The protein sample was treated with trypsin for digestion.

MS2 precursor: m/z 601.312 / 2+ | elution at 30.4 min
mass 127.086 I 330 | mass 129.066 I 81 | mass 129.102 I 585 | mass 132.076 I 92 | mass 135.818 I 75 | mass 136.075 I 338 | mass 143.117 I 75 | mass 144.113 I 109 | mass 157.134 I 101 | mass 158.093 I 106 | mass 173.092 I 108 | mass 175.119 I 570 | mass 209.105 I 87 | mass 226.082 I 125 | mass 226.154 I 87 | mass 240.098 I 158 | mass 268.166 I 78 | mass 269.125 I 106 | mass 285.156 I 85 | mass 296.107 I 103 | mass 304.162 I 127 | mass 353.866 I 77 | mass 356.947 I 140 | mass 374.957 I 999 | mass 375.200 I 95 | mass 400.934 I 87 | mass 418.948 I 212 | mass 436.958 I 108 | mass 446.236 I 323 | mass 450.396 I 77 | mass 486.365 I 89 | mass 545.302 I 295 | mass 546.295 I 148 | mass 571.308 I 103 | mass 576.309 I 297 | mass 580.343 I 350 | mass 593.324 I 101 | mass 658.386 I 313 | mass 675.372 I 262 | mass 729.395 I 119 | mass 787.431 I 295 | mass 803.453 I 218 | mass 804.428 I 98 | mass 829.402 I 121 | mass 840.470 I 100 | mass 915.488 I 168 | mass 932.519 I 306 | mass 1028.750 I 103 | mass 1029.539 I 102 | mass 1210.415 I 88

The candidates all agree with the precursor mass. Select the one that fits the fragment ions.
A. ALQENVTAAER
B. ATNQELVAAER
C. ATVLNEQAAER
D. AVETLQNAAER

Answer B: ATNQELVAAER. Matched b and y ions stand at 4 for A, 10 for B, 6 for C and 4 for D.

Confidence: firm
Explained peaks: 158.093: y1-NH3; 173.092: b2; 175.119: y1; 269.125: b3-H2O; 304.162: y2; 375.200: y3; 446.236: y4; 545.302: y5; 658.386: y6; 787.431: y7; 915.488: y8; 1029.539: y9